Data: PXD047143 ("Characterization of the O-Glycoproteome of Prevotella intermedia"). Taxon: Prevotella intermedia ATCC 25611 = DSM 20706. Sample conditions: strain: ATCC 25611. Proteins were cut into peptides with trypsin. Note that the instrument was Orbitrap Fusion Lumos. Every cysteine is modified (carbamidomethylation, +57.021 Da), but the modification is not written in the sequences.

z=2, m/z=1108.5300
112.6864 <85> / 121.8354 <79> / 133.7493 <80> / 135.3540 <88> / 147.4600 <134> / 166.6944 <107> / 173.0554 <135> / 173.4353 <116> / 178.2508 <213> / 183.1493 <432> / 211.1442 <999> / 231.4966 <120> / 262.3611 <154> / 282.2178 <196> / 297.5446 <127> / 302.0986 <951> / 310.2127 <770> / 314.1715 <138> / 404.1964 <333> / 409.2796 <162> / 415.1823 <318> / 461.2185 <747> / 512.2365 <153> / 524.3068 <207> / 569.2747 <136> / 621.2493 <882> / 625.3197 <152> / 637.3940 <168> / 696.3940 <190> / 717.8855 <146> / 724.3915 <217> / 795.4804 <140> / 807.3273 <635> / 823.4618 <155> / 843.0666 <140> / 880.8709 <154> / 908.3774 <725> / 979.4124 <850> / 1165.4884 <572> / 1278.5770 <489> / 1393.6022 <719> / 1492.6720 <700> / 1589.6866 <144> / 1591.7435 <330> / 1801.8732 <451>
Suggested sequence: N(+0.98)GELPLVVDLWATWCGPCK
How sure: 98%
Competing matches: n/a
Formula: C100H150N24O29S2
Theoretical neutral mass: 2215.0442 Da
Mass error: +0.6 ppm
Share of listed intensity explained: 84%
Protein match: Thioredoxin (trxA, A0A0H5B082)
Explained peaks: 404.1964 [y3] | 461.2185 [y4] | 621.2493 [y5] | 807.3273 [y6] | 908.3774 [y7] | 979.4124 [y8] | 1165.4884 [y9] | 1278.5770 [y10] | 1393.6022 [y11] | 1492.6720 [y12] | 1591.7435 [y13] | 1801.8732 [y15] | 173.0554 [b2] | 302.0986 [b3] | 415.1823 [b4] | 512.2365 [b5] | 625.3197 [b6] | 724.3915 [b7] | 823.4618 [b8] | 696.3940 [a7] | 183.1493 [int LP-28] | 211.1442 [int LP] | 310.2127 [int PLV] | 314.1715 [int VVD] | 409.2796 [int PLVV] | 524.3068 [int PLVVD] | 637.3940 [int PLVVDL]